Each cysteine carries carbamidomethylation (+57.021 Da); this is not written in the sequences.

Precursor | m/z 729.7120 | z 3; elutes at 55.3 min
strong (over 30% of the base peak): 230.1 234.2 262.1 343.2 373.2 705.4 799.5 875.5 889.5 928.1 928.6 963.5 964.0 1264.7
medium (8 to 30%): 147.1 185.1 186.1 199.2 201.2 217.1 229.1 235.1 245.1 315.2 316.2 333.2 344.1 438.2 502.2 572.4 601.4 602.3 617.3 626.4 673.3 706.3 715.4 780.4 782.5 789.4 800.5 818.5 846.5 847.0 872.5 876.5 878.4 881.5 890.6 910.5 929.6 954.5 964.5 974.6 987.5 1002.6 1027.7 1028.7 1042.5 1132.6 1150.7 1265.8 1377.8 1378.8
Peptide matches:
#1 NFAYENALDFIALGFKPEK: 99%
Monoisotopic mass: 2186.1048 Da; Organism: Nitrosopumilus maritimus; Residues whose order the peaks leave open: N1-F2, E5-A7, D9-F10, G14-K16, P17-E18
Identified fragments:
147.1 → y1
373.2 → y3
705.4 → y6
818.5 → y7
889.5 → y8
1002.6 → y9
502.2 → y9^2+
1264.7 → y11
1377.8 → y12
846.5 → y15^2+
928.1 → y16^2+
964.0 → y17^2+
262.1 → b2
333.2 → b3
1132.6 → y10-NH3
245.1 → b2-NH3
315.2 → b3-H2O
316.2 → b3-NH3
234.2 → a2
706.3 → y6 M+1
890.6 → y8 M+1
1265.8 → y11 M+1

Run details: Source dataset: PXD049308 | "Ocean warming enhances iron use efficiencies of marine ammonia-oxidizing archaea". The sample material stems from Nitrosopumilus maritimus SCM1. The sample: strain: SCM1; material: whole cells; medium: trace metal clean medium with 1 mM ammonia. The peptides come from proteins digested with trypsin. Measured on Orbitrap Fusion. Fragment m/z values are accurate only to about 0.5.